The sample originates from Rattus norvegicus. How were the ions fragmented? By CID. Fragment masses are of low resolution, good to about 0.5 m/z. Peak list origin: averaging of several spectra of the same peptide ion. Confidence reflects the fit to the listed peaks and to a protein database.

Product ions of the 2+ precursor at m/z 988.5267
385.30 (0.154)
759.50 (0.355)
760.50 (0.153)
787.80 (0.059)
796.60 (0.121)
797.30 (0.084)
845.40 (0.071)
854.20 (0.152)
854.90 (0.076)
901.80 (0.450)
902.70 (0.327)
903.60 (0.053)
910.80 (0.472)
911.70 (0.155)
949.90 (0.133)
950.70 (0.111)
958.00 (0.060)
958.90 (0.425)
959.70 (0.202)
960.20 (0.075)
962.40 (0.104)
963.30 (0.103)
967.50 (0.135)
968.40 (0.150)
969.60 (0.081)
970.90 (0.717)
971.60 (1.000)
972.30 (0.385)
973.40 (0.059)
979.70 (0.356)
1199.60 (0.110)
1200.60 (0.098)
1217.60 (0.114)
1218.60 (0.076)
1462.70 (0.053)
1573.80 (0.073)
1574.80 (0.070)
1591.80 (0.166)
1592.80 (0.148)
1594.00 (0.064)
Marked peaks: y15++ (910.80), b15++ or y15-H2O++ (901.80), parent-H2O++ (979.70), y6 (759.50), y13 (1591.80), b3 (385.30), y6 iso1 (760.50), y14++ (854.20), y13 iso1 (1592.80), y13++ (796.60), b10 (1217.60), b10-H2O (1199.60), b10-H2O iso1 (1200.60), b10 iso1 (1218.60), y13-H2O (1573.80), y12 (1462.70)
Call: RLDERPIHAEPQYPVR
Probability: 0.90
Lower-ranked matches: n/a
Modified residues: none | Chemical formula: C87H138N28O25 | Monoisotopic mass: 1975.0388 Da | Share of listed intensity explained: 39% | Bond coverage: 5 of 15 | Protein's organism: Rattus norvegicus